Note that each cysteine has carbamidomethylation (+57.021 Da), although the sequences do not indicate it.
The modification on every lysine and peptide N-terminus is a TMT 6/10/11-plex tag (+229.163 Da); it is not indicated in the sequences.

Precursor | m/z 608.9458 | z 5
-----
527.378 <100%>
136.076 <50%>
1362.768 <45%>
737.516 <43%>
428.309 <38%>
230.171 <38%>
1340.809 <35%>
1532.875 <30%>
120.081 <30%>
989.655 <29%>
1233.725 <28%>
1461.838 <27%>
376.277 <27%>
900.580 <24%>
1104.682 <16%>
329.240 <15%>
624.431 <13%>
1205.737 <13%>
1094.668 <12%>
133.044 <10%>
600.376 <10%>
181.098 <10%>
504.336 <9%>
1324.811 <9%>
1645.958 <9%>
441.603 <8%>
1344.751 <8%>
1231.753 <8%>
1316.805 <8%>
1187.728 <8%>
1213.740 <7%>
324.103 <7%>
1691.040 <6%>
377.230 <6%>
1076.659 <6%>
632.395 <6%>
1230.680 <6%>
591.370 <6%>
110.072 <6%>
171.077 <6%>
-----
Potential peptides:
1. VVVPIYCTSFLAVEEDKQQK, probability 99%
Calculated monoisotopic mass: 3039.6923 Da; Protein: Calcium homeostasis endoplasmic reticulum protein (CHERP, Q8IWX8); Protein's organism: Homo sapiens; Precursor neutral mass: 3039.693 Da
Identified fragments: 120.08 is F immonium | 133.04 is C(cam) immonium | 136.08 is Y immonium | 230.17 is cleaved tag | 324.10 is internal-YC | 329.24 is b1+ | 376.28 is y1+ | 428.31 is b2+ | 504.34 is y2+ | 527.38 is b3+ | 624.43 is b4+ | 632.40 is y3+ | 737.52 is b5+ | 900.58 is b6+ | 989.66 is y4+ | 1104.68 is y5+ | 1230.68 is b9-H2O+ | 1233.73 is y6+ | 1344.75 is y7-H2O+ | 1362.77 is y7+ | 1461.84 is y8+ | 1532.88 is y9+ | 1645.96 is y10+

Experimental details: The material is from Homo sapiens. The sample: strain: iPSC line with NKX2-1 GFP and SFTPC tdTomato reporters; material: iPSC-derived alveolar epithelial type 2 cells; genotype: doxycycline-inducible KRAS G12D in AAVS1; extract: whole proteome; tmt mix: doxycycline vs vehicle. Digestion protease: trypsin. Note that the instrument was Q Exactive HF-X. Note that fragments of known charge are reported as if singly charged.